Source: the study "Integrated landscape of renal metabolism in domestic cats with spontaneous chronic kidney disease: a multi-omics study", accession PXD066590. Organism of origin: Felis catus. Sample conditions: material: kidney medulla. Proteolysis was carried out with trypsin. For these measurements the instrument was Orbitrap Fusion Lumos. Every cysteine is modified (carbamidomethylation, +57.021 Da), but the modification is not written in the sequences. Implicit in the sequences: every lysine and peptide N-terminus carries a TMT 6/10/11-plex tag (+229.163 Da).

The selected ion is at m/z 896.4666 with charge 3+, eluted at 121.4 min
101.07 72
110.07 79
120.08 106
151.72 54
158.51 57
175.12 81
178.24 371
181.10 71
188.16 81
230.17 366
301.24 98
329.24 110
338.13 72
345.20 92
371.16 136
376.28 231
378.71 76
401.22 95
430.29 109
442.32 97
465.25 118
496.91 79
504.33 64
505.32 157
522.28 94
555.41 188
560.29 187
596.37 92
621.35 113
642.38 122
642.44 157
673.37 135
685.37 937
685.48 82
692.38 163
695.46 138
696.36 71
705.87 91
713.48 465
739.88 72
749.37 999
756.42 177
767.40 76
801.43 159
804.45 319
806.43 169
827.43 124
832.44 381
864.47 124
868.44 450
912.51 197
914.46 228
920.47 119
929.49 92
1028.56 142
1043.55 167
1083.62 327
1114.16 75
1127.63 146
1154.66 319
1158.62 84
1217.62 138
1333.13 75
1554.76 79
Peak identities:
mz,ion
101.07,imm Q
120.08,imm F
230.17,cleaved tag
376.28,y1
504.33,y2
560.29,b3
673.37,b4
801.43,b5
827.43,y4
914.46,y5
929.49,b6
1028.56,b7
1127.63,b8
1217.62,y8
Candidate: SDQLQQVVQSQGFVSYCQK
Estimated probability: 99%
Close rivals: -
Mods: only the fixed ones
Formula: C111[13C]8H189N29[15N]2O37S
Precursor error: -0.4 ppm
Explained intensity: 20%
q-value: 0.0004
Species: Felis catus